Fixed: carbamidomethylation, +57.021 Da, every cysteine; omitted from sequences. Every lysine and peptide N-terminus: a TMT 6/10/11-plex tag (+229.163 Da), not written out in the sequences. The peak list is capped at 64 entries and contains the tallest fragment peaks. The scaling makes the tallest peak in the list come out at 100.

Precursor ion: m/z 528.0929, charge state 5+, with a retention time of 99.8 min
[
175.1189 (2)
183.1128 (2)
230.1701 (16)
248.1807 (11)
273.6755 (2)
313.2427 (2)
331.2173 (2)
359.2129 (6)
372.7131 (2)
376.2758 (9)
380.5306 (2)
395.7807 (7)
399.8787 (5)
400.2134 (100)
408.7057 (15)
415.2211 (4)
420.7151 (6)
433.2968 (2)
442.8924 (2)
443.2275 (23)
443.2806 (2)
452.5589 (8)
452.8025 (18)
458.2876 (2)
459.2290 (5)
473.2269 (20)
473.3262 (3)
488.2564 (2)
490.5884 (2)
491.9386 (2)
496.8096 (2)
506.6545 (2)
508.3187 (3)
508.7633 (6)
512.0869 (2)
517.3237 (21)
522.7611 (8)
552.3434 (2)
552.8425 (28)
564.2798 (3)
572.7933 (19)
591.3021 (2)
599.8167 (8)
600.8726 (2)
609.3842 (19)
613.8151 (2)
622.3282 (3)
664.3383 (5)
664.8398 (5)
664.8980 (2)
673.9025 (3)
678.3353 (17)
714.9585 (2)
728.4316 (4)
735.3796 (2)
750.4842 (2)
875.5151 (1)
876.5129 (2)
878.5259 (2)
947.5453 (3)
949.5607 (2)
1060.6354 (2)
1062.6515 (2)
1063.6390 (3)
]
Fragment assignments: 376.2758 -> y1, 395.7807 -> y3²⁺, 452.8025 -> y4²⁺, 517.3237 -> y5²⁺, 552.8425 -> y6²⁺, 609.3842 -> y7²⁺, 673.9025 -> y8²⁺, 359.2129 -> b1, 488.2564 -> b2, 408.7057 -> b5²⁺, 473.2269 -> b6²⁺, 522.7611 -> b7²⁺, 508.3187 -> y5-H2O²⁺, 600.8726 -> y7-NH3²⁺, 664.8980 -> y8-H2O²⁺, 331.2173 -> a1, 230.1701 -> tag ion
Proposed peptide: EERGDEVM(+15.99)VELAENGKK
Conf.: very likely, 90%
Modified residues: oxidation on M8
Chemical formula: C103[13C]12H193N26[15N]3O38S
Calculated monoisotopic mass: 2635.4096 Da
Intensity explained: 38%
Source protein: Myosin-10 (MYH10, P35580)
Location: 52-68
Organism: Homo sapiens
Residues the ladder does not order: R3-D5, M8-V9, G15-K16

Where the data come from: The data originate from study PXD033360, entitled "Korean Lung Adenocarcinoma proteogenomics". Sampled organism(s): Homo sapiens. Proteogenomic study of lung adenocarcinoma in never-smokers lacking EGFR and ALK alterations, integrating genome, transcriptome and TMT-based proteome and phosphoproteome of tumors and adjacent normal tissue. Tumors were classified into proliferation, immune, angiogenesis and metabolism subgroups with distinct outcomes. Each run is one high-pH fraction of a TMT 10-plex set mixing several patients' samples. The sample: material: lung tissue; clinical group: never-smoker lung adenocarcinoma without EGFR or ALK alteration; extract: tryptic peptides, high-pH reversed-phase fraction, global proteome; fraction: 24. Cleavage enzyme: trypsin. Fragmentation was carried out by HCD, with Q Exactive as the instrument.